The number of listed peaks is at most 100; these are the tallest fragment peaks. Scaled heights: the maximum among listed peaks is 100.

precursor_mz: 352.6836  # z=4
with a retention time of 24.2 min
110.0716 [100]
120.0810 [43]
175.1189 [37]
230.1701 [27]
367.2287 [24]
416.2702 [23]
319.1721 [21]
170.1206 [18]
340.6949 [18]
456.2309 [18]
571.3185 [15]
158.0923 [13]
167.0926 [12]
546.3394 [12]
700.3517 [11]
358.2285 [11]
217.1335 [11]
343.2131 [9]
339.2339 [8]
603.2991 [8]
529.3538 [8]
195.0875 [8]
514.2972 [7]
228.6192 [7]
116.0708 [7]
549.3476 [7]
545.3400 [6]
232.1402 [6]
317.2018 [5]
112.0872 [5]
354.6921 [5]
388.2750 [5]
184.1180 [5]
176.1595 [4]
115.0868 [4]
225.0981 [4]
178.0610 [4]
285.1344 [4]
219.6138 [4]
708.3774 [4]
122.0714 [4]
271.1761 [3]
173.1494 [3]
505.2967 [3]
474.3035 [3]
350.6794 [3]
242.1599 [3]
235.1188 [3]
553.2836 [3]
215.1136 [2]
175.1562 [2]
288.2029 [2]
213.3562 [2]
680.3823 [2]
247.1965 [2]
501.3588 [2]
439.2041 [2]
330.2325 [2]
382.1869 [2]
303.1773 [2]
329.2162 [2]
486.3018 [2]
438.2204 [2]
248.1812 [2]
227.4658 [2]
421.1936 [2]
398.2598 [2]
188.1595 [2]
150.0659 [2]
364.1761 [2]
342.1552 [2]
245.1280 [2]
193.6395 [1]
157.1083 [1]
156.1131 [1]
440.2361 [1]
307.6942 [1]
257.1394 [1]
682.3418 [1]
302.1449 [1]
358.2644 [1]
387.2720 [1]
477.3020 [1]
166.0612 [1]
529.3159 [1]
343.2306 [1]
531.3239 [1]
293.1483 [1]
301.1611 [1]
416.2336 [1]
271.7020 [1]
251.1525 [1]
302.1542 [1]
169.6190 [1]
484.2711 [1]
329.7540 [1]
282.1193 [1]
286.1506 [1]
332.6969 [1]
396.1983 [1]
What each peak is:
H immonium	110.07
F immonium	120.08
y1	175.12
cleaved tag	230.17
b1	367.23
y3	319.17
y4	456.23
b3	571.32
y1-NH3	158.09
int GH-CO	167.09
y6	700.35
int PF-CO	217.13
a1	339.23
y5	603.30
int GH	195.09
b2	514.30
y4++	228.62
y2	232.14
R-NH3 immonium	112.09
b4++	354.69
b1++	184.12
int HS	225.10
int FH	285.13
y4-H2O++	219.61
b4	708.38
y6++	350.68
int HP	235.12
y2-NH3	215.11
a4	680.38
y4-NH3	439.20
int HPF	382.19
a2	486.30
y4-H2O	438.22
int FGH	342.16
int PF	245.13
y1-H2O	157.11
int FH-CO	257.14
y6-H2O	682.34
y3-NH3	302.14
y5-H2O++	293.15
y3-H2O	301.16
y5++	302.15
int HSG	282.12
Matches:
  (tmt)-HFGHPFHSGR (0.99)
Mods: a TMT 6/10/11-plex tag on the N-terminus
Calculated mass: 1406.7159 Da
Precursor error: -7.5 ppm
Bond coverage: 9 of 9
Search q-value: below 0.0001
Protein: Histidine-rich glycoprotein (hrg, A0A915VF08)
Species: Equus caballus
Measured neutral mass: 1406.705 Da

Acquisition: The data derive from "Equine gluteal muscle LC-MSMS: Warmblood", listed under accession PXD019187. Sample species: Equus caballus. Sample details: strain: Warmblood; material: gluteus medius muscle; mixed groups: myofibrillar myopathy and control horses in one TMT10 set; extract: RIPA buffer protein extract, tryptic peptides. Digested with trypsin. Mass spectrometer: Q Exactive HF.